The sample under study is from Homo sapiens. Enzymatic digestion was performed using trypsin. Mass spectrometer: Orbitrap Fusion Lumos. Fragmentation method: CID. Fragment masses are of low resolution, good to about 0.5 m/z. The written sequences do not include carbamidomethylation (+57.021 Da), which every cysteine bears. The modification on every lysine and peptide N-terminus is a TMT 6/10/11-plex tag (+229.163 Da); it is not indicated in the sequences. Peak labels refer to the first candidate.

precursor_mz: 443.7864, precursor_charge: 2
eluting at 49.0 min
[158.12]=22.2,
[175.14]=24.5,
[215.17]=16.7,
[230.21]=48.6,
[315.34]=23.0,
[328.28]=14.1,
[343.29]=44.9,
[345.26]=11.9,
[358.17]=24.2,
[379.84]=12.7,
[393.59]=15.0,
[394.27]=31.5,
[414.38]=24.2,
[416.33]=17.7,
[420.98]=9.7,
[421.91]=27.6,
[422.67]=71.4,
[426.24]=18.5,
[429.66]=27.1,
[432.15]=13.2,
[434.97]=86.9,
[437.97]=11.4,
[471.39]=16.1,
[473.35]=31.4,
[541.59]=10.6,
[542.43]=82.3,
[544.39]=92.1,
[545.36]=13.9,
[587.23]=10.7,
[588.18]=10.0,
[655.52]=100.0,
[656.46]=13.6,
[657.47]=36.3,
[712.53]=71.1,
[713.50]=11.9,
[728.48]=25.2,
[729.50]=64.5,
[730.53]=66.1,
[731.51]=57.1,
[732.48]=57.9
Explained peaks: 655.52 b5+ | 544.39 y6+ | 434.97 p-H2O++ | 542.43 b4+ | 712.53 b6+ | 343.29 b1+ | 473.35 y5+ | 175.14 y1+ | 414.38 b2+ | 315.34 a1+ | 158.12 y1-NH3+ | 416.33 y4+ | 215.17 y2-NH3+ | 471.39 b3+ | 328.28 y3-NH3+ | 545.36 y6+ 13C | 656.46 b5+ 13C | 345.26 y3+ | 713.50 b6+ 13C
First choice: LAGALGR - 0.99
Mods: only the fixed ones; Molecular formula: C36[13C]4H72N11[15N]O10; Monoisotopic mass: 885.5599 Da; Explained intensity: 53%; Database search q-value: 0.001; Protein match: 2-hydroxyacylsphingosine 1-beta-galactosyltransferase (UGT8, Q16880); Location: 308-314; Protein's organism: Homo sapiens; Neutral mass: 885.558 Da